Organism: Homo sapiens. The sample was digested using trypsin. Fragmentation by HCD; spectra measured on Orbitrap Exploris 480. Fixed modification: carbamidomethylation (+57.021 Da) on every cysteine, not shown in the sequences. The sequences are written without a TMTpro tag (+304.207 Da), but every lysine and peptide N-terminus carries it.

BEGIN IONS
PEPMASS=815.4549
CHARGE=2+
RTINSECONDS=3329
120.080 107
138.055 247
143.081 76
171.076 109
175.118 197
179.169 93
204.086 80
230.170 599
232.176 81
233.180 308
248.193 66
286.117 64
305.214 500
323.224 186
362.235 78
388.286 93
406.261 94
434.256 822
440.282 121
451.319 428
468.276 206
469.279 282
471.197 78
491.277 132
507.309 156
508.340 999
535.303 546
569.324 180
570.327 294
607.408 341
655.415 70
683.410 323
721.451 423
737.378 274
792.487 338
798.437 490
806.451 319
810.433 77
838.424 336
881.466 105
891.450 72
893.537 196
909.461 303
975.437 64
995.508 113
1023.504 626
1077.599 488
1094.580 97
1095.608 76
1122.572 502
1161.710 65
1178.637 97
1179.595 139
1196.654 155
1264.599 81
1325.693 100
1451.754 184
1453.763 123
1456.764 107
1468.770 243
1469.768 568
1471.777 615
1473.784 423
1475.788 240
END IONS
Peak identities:
451.319  y1 +K
508.340  y2 +G
607.408  y3 +V
721.451  y4 +N
792.487  y5 +A
893.537  y6 +T
1095.608  y7 +W(ox)
1196.654  y8 +T
434.256  b1 +E
535.303  b2 +T
737.378  b3 +W(ox)
838.424  b4 +T
909.461  b5 +A
1023.504  b6 +N
1122.572  b7 +V
1179.595  b8 +G
1077.599  y7-18
1178.637  y8-18
891.450  b5-18
406.261  a1
507.309  a2
810.433  a4
881.466  a5
995.508  a6
1094.580  a7
806.451  prec-18^2
305.214  tag ion
Top candidate: ETW(ox)TANVGK 0.90
Modifications: oxidation on W3; Molecular formula: C60[13C]14H118N14[15N]4O22; Precursor error: -4.1 ppm; Explained intensity: 54%; Bonds covered: 8 of 8; Species: Homo sapiens